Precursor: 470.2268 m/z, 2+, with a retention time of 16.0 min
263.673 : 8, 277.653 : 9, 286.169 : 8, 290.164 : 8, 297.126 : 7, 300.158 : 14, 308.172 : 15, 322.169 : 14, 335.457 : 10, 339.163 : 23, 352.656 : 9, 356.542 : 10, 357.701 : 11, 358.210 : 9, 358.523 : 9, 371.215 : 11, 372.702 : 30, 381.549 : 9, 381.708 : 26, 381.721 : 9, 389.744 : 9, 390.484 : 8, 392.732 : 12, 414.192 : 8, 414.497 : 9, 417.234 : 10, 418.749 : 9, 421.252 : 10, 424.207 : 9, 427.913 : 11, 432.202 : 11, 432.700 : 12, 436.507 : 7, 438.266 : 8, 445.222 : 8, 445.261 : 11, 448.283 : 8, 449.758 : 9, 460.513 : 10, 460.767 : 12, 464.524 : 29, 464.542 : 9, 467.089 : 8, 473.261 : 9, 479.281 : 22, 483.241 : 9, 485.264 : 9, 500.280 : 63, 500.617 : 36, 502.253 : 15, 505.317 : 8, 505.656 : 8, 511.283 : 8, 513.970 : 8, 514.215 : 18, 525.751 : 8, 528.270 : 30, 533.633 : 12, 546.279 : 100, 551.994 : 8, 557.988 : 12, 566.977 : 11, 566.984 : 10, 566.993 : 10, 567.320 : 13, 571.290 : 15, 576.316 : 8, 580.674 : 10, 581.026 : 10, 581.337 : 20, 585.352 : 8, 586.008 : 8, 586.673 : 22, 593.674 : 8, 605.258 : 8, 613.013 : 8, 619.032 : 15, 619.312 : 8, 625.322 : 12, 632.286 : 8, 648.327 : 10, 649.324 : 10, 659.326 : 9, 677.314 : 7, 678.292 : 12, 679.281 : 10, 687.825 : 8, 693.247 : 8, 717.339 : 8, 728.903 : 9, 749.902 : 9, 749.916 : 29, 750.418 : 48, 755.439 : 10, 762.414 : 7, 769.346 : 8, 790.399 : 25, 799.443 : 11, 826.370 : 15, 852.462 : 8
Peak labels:
297.126  y2 +FM
632.286  y5 +HTP
769.346  y6 +H
826.370  y7 +G
308.172  b3 +LGH
546.279  b5 +HT
322.169  b6²⁺ +P
790.399  b7 +F
290.164  b3-H2O
528.270  b5-H2O
625.322  b6-H2O
Top hit: LGHHTPFM
Estimated confidence: secure
Formula: C43H62N12O10S
Backbone bonds with an ion: 6 of 7
Protein match: Alpha-aminoadipic semialdehyde synthase, mitochondrial (Aass, Q99K67)
Observed mass: 938.439 Da
Order taken from the database: H4-T5

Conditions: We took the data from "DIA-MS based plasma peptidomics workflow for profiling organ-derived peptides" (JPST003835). Sample species: Mus musculus. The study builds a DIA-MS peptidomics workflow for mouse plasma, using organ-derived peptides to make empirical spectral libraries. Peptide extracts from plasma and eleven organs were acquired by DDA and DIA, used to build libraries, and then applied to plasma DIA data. Proteolytic digestion was not part of the sample preparation. Acquisition was done on timsTOF HT.